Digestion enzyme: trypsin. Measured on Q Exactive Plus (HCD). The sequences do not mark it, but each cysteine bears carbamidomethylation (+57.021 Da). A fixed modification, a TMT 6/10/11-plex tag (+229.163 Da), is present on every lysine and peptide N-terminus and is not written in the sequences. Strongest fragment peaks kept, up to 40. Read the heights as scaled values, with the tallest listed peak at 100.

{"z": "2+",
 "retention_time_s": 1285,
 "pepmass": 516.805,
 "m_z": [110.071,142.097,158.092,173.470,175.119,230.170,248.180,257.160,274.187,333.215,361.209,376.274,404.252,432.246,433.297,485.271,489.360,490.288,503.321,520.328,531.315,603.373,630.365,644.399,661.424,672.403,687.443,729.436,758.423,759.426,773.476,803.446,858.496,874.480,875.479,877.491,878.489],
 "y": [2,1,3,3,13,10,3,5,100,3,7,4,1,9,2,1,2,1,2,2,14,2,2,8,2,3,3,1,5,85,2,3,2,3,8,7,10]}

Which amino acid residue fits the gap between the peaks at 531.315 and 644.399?
Observed 113.084, residue mass 113.084, matched to leucine or isoleucine (L/I).

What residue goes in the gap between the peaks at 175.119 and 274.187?
gap=99.068; residue=valine (V); residue mass=99.068

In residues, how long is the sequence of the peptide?
7 amino acid residues.

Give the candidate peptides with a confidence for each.
MAVLDVR
Conf.: confident

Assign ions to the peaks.
158.092: y1-17
175.119: y1
230.170: cleaved tag
257.160: y2-17
274.187: y2
333.215: a1
361.209: b1
404.252: a2
432.246: b2
485.271: y4-17
503.321: a3
531.315: b3
644.399: b4
672.403: y6
759.426: b5
858.496: b6

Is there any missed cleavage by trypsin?
No, none.

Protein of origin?
Uncharacterized protein (CTHT_0052020, G0SDJ6, Chaetomium thermophilum), residues 144 to 150.

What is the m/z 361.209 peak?
The peak at m/z 361.209 belongs to b1, i.e. the first residue (M), charge 1+.